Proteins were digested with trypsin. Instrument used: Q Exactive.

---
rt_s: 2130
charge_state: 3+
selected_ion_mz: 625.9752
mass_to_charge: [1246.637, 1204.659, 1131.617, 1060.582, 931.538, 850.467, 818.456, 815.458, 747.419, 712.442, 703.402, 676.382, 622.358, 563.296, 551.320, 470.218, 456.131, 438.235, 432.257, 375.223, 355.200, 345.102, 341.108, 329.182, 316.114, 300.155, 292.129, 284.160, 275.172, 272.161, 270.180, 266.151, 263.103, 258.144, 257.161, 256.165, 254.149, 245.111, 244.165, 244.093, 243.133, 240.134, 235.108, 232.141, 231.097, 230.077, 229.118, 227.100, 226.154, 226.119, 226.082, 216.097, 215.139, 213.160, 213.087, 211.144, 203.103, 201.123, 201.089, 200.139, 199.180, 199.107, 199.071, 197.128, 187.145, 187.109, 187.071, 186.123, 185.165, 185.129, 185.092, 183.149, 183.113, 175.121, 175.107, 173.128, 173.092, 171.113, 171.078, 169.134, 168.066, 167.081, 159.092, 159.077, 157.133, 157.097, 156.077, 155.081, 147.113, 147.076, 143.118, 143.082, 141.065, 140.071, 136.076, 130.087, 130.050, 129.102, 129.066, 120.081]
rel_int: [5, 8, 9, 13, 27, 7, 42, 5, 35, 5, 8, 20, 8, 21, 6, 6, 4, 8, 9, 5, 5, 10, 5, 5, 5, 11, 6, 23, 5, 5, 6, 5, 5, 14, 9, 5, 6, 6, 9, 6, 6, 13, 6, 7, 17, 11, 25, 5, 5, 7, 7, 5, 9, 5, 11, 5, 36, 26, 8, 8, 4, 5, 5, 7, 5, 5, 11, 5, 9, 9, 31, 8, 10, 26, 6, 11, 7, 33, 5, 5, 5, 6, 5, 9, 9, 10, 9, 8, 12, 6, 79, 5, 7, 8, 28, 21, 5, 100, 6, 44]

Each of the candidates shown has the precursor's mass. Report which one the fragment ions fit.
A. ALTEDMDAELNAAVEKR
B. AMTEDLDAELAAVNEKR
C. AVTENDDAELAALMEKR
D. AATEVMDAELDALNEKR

Pick C, AVTENDDAELAALMEKR. Ion matches (b and y): 3 for A, 2 for B, 12 for C and 3 for D.

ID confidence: 0.99
What each peak is: 143.118 a(2); 171.113 b(2); 175.121 y(1); 244.165 a(3); 254.149 b(3)-H2O; 256.165 internal LAA; 272.161 b(3); 316.114 internal DAE; 345.102 internal NDD; 432.257 y(3); 563.296 y(4); 676.382 y(5); 747.419 y(6); 818.456 y(7); 931.538 y(8); 1060.582 y(9); 1131.617 y(10); 1246.637 y(11)